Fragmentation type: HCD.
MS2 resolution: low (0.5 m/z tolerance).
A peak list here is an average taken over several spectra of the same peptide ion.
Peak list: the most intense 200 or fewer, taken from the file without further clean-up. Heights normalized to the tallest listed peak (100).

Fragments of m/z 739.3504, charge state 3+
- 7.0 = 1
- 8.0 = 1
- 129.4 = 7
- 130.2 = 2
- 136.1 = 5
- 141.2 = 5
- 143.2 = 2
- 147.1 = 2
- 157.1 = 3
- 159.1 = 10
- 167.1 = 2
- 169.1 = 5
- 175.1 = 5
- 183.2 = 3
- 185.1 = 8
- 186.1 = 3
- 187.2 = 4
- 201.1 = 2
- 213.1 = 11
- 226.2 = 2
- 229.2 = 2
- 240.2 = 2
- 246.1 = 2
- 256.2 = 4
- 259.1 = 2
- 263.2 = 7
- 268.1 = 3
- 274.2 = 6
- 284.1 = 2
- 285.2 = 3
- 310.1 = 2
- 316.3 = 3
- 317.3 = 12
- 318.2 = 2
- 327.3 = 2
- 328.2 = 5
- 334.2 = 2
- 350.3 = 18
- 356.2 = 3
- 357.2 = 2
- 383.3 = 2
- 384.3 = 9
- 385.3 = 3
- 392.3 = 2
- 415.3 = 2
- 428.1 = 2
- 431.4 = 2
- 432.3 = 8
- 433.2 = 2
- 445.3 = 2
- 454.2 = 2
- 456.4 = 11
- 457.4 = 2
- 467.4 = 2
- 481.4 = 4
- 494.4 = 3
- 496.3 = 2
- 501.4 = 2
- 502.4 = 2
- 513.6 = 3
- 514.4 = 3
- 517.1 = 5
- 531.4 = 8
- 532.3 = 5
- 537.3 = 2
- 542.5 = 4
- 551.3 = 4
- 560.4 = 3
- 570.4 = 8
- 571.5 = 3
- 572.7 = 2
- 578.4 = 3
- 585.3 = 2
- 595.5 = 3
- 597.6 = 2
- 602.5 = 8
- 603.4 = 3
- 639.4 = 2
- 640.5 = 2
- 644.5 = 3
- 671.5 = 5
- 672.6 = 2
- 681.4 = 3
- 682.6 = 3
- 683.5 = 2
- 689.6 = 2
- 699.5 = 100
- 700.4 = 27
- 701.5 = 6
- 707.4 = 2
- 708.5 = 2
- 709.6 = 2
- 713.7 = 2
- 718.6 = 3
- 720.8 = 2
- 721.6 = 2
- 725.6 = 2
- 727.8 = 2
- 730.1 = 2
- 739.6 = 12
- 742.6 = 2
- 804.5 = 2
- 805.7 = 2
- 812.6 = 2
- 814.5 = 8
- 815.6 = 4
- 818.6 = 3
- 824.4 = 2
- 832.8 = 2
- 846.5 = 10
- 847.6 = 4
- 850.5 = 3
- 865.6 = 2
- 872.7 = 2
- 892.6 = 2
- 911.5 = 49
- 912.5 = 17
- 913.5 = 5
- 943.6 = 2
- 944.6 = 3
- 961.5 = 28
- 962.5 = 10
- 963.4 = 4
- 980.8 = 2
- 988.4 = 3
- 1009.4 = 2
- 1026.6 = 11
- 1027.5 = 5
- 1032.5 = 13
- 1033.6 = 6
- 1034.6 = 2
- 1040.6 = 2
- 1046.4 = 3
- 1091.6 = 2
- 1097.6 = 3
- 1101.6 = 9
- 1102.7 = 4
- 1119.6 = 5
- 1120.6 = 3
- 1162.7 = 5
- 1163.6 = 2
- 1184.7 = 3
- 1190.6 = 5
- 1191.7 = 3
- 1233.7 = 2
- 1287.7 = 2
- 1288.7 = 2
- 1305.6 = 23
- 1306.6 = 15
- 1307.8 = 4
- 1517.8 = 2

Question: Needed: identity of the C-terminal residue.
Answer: That is arginine (R).

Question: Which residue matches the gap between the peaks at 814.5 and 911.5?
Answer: Observed 97.0, residue mass 97.1, matched to proline (P).

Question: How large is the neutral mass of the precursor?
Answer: Take the m/z, subtract 1.00728, multiply what remains by 3, and you get 2215.029 Da.

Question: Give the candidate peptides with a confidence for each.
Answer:
  RQVWEFDASADPDPAVDAAR (very strong, 99%)

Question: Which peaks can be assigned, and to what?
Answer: y7 at 699.5, y9 at 911.5, b7 at 961.5, y7 isotope at 700.4, b11 at 1305.6, b5 2+ or y7 2+ at 350.3, y9 isotope at 912.5, b11 isotope at 1306.6, b8 at 1032.5, y3 at 317.3, y9 2+ at 456.4, y10 at 1026.6, b7 isotope at 962.5, b6 at 846.5, Imm-W at 159.1, b3 at 384.3, b9-H2O at 1101.6, y8 at 814.5, b4 at 570.4, y4 at 432.3, y5 at 531.4, y6 at 602.5, b8 isotope at 1033.6, b10 at 1190.6, b9 at 1119.6, y10 isotope at 1027.5, b6 isotope at 847.6, y8 isotope at 815.6, b9-H2O isotope at 1102.7, b4 isotope at 571.5, y11 at 1097.6, b2 at 285.2, y12 at 1184.7, y6 isotope at 603.4, b10 isotope at 1191.7, b3 isotope at 385.3, b9 isotope at 1120.6, y1-H2O at 157.1, y2-NH3 at 229.2, b11-H2O at 1287.7, y4 isotope at 433.2

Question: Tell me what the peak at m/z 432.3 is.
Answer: The ion at m/z 432.3 is y4, corresponding to the last 4 residues (DAAR), charge 1+.

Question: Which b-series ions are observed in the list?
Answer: b2, b3, b4, b6, b7, b8, b9, b10 and b11.